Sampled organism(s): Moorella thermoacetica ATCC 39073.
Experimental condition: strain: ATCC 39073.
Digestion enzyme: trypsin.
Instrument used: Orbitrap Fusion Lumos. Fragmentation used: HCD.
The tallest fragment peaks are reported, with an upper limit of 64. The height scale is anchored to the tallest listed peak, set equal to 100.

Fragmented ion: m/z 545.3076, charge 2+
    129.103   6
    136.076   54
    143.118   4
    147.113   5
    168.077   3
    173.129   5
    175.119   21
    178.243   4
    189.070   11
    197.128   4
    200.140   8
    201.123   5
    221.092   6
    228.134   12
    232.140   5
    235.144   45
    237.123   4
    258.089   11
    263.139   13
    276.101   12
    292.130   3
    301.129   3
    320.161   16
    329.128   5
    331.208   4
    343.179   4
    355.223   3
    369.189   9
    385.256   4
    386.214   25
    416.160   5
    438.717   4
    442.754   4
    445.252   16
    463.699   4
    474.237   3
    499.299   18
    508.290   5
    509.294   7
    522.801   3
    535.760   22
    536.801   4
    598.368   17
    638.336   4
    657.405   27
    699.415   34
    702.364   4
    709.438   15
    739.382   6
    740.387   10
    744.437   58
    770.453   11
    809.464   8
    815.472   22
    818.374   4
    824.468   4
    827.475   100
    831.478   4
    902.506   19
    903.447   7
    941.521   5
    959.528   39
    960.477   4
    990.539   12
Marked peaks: {"175.119": "y(1) +R", "386.214": "y(3) +PN", "499.299": "y(4) +I", "598.368": "y(5) +V", "699.415": "y(6) +T", "770.453": "y(7) +A", "827.475": "y(8) +G", "990.539": "y(9) +Y", "263.139": "b(2) +VY", "320.161": "b(3) +G", "369.189": "y(3)-NH3", "809.464": "y(8)-H2O", "474.237": "b(5)-H2O", "235.144": "a(2)", "173.129": "int(TV-CO)", "201.123": "int(TV)", "221.092": "int(YG)", "292.130": "int(YGA)", "136.076": "immonium Y"}
Potential peptides: {"VYGATVIPNR": "confident, 99%"}
Formula: C49H80N14O14
Theoretical neutral mass: 1088.5978 Da
Error: +2.6 ppm
Observed mass: 1088.601 Da
Order not shown by the fragments: P8-N9
Likely interfering peptide: MGSASIVNVGR, 2+, precursor 545.79. Ions: b(2) 189.070, y(2) 232.140, b(3) 276.101, y(3) 331.208, y(4) 445.252, y(6) 657.405, y(7) 744.437, y(8) 815.472, y(9) 902.506, y(10) 959.528